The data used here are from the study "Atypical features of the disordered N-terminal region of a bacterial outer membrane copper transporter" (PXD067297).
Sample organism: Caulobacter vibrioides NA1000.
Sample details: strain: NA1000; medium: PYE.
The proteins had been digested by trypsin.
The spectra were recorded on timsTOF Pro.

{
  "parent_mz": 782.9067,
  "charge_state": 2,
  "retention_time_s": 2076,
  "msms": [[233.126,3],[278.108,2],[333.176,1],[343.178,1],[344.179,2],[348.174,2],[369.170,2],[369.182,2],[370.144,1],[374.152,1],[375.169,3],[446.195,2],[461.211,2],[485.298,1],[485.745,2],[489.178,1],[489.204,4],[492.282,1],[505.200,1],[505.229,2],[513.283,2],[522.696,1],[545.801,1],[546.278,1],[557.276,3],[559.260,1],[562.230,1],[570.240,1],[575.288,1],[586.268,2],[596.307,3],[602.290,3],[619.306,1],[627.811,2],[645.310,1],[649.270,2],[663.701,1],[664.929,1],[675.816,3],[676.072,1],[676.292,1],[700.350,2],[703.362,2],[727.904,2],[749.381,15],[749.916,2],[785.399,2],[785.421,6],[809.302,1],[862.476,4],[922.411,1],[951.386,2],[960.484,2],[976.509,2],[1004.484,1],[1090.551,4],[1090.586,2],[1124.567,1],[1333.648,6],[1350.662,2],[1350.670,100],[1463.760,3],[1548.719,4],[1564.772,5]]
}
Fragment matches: 749.381 -> y7, 862.476 -> y8 +L, 976.509 -> y9 +N, 1090.551 -> y10 +N, 1350.670 -> y12 +PY, 1463.760 -> y13 +L, 1333.648 -> y12-NH3, 375.169 -> internal PYN, 602.290 -> internal PYNNL
Peptide call: TLPYNNLPEAAYAK
Estimated probability: 90%
Mods: none; Bond coverage: 6 of 13; Protein: Triphenylmethane reductase (TMR)-like protein (CCNA_03480, A0A0H3CDD8); Protein's organism: Caulobacter vibrioides